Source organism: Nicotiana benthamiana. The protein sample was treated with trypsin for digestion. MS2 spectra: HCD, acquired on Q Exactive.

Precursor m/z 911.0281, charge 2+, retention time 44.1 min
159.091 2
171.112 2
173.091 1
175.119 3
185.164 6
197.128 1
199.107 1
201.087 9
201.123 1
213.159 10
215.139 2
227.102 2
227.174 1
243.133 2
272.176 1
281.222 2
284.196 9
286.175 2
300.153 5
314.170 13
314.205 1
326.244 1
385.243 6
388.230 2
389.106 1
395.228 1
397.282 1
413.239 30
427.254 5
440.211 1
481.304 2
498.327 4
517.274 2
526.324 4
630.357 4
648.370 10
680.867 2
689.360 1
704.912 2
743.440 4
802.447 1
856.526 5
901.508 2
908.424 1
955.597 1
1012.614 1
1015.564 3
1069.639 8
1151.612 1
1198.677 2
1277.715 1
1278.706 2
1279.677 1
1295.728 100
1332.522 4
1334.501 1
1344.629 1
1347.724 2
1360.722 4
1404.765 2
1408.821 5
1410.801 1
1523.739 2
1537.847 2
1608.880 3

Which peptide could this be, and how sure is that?
1. LVAEIPEGGVLLLENVR [confident, 99%]

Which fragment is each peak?
171.112 int. VA | 173.091 int. AE-CO | 175.119 y1 | 185.164 a2 | 199.107 int. PE-CO | 201.087 int. AE | 213.159 b2 | 215.139 int. EI-CO | 227.102 int. PE | 227.174 int. LL | 243.133 int. EI | 284.196 b3 | 300.153 int. VAE | 314.170 int. AEI | 326.244 int. VLL | 385.243 a4 | 388.230 y3 | 395.228 b4-H2O | 413.239 b4 | 440.211 int. PEGGV | 498.327 a5 | 517.274 y4 | 526.324 b5 | 630.357 y5 | 648.370 y12++ | 704.912 y13++ | 743.440 y6 | 856.526 y7 | 955.597 y8 | 1012.614 y9 | 1069.639 y10 | 1198.677 y11 | 1277.715 y12-H2O | 1278.706 y12-NH3 | 1295.728 y12 | 1408.821 y13 | 1537.847 y14 | 1608.880 y15

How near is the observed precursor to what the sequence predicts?
Compared with the calculated m/z (911.0277), the error amounts to +0.5 ppm.

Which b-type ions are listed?
b2, b3, b4 and b5.

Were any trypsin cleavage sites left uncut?
No missed sites.

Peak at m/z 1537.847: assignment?
m/z 1537.847 is due to y14, that is, the last 14 residues (EIPEGGVLLLENVR), charge 1+.